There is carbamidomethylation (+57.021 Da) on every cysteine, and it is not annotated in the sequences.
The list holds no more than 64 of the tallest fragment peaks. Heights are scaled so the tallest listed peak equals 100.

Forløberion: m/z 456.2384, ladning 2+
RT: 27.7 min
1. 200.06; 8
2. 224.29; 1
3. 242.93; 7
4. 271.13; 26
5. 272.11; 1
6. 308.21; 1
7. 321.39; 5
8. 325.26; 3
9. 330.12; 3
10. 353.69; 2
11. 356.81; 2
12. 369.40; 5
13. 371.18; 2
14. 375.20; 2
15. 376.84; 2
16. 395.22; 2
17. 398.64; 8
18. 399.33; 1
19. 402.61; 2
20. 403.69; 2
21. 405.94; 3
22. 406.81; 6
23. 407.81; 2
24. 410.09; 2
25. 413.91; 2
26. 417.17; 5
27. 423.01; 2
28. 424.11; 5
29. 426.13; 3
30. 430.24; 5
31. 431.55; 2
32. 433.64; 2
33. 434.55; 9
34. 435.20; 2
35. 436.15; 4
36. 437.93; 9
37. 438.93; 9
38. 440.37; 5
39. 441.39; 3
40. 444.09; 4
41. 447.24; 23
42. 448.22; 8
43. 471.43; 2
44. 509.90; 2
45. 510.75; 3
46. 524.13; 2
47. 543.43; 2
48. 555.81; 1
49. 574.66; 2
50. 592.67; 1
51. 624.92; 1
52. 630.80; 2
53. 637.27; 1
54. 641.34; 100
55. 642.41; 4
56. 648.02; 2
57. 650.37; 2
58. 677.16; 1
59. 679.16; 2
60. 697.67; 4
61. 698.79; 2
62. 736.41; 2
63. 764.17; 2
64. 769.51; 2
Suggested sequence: KAAS[+79.9663]VISR (40%)
Neutral mass: 910.462 Da
Fragment assignments: b2 200.06 | b3 271.13 | y3 375.20 | b4 437.93 | precursor-18^2 447.24 | y5-98 543.43 | y5 641.34 | y5 isotope 642.41 | b6 650.37

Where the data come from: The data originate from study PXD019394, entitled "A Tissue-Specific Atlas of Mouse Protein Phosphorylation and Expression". The sample under study is from Mus musculus. The sample: run type: fraction series; material: testis; extract: phosphopeptides, SCX-IMAC enrichment; fraction: 4. The sample was digested using trypsin. Instrument: LTQ Orbitrap; fragmentation: CID. Fragment masses are of low resolution, good to about 0.5 m/z.